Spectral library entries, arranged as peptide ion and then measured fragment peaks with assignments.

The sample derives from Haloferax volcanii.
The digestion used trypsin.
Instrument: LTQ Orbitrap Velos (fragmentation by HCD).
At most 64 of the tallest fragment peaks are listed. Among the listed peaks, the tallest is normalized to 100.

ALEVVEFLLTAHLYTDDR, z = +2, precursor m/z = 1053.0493
102.06	9	immonium E
110.07	14	immonium H
120.08	6	immonium F
129.10	7	?
157.13	45	a2
158.09	7	y1-NH3
175.12	36	y1
185.13	86	b2
199.15	6	internal-VV
201.12	13	internal-EV-CO
209.10	7	internal-AH
229.12	22	internal-EV
243.13	10	internal-LE
246.94	5	?
251.15	9	internal-HL
290.15	53	y2
310.15	7	internal-TAH
314.17	100	b3
328.18	8	?
342.20	9	internal-LEV
376.18	8	internal-VEF
385.25	11	a4
396.21	6	?
413.24	30	b4
423.23	12	?
429.09	19	?
506.22	8	y4
508.02	6	?
512.31	10	b5
542.28	11	?
640.41	10	?
641.35	8	b6
669.28	22	y5
782.36	17	y6
788.42	7	b7
919.43	22	y7
990.46	22	y8
1030.53	6	?
1091.51	47	y9
1092.49	7	?
1204.60	41	y10
1317.68	36	y11
1464.74	35	y12
1575.79	11	y13-H2O
1593.79	44	y13
1659.00	7	?
1692.86	27	y14
1791.97	10	?
Confidence: confident

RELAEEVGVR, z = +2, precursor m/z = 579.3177
102.05	9	immonium E
110.07	22	?
112.09	22	immonium R-NH3
114.06	6	?
115.09	12	?
116.07	10	?
129.10	11	?
130.10	4	?
140.08	9	?
157.11	16	y1-H2O
158.09	24	y1-NH3
175.12	80	y1
199.11	11	?
201.09	4	internal-AE
226.12	4	?
227.10	11	?
241.13	33	?
248.06	5	?
257.16	7	y2-NH3
258.16	4	a2
259.09	4	internal-EE
269.12	15	b2-NH3
274.19	4	y2
286.15	10	b2
314.18	12	y3-NH3
331.21	9	y3
340.19	3	?
364.68	3	b6++
371.24	5	a3
399.23	6	b3
413.25	7	y4-NH3
430.28	29	y4
443.21	4	?
453.24	5	b4-NH3
470.27	10	b4
549.80	4	?
559.32	12	y5
570.32	4	parent-H2O++
570.80	100	parent-NH3++
582.29	10	b5-NH3
599.32	28	b5
683.34	8	?
688.36	13	y6
700.36	23	a6
706.44	3	?
711.33	22	b6-NH3
712.33	5	?
728.36	71	b6
759.40	31	y7
799.44	10	a7
810.40	4	b7-NH3
827.43	11	b7
856.45	8	a8
867.43	14	b8-NH3
868.42	4	?
872.48	45	y8
884.45	51	b8
938.49	9	?
955.52	41	a9
983.52	23	b9
1000.54	18	?
1001.53	47	y9
1011.51	6	?
1098.58	15	?
Confidence: confident